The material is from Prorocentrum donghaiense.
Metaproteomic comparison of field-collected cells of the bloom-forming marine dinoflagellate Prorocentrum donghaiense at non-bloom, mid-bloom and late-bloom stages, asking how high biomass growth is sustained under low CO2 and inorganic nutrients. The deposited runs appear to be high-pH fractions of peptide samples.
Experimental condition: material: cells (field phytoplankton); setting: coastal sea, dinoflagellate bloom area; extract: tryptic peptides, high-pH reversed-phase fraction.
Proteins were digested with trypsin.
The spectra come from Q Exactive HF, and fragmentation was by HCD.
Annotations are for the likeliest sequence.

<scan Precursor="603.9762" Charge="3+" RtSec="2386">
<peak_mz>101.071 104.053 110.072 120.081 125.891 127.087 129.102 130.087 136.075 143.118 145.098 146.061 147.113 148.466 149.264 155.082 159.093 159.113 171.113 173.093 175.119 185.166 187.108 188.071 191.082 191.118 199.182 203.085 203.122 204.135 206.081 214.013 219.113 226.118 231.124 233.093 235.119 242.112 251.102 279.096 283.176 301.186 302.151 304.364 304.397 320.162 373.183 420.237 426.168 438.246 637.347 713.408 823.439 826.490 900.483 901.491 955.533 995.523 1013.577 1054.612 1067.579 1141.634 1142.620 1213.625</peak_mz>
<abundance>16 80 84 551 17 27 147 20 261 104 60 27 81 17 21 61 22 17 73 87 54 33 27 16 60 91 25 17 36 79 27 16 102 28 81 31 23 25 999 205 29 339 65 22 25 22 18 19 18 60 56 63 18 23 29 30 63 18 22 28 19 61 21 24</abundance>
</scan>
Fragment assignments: {"y1 +K": 147.11, "y2 +G": 204.14, "y3 +P": 301.19, "y4 +H": 438.25, "y6 +FK": 713.41, "y7 +L": 826.49, "y8 +E": 955.53, "y9 +V": 1054.61, "y10 +S": 1141.63, "b2 +DY": 279.10, "b3 +F": 426.17, "y1-18": 129.10, "y1-17": 130.09, "y2-17": 187.11, "y3-18": 283.18, "y4-18": 420.24, "a2": 251.10, "int. PG-28": 127.09, "int. AT-28": 145.10, "int. PG": 155.08, "int. AT": 173.09, "int. FA-28": 191.12, "int. FA": 219.11, "int. HP": 235.12, "int. FAT-18": 302.15, "int. FAT": 320.16, "imm H": 110.07, "imm F": 120.08, "imm Y": 136.08}
Likeliest peptide: DYFATASVELFKHPGK, 0.99
Chemical formula: C85H124N20O24 | Bonds covered: 11 of 15 | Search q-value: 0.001 | Protein: Uncharacterized protein (PCOR1329_LOCUS77469, A0ABN9XPG7) | Protein positions: 45-60 | Neutral mass: 1808.907 Da | Residues whose order the peaks leave open: D1-Y2, A4-A6, F11-K12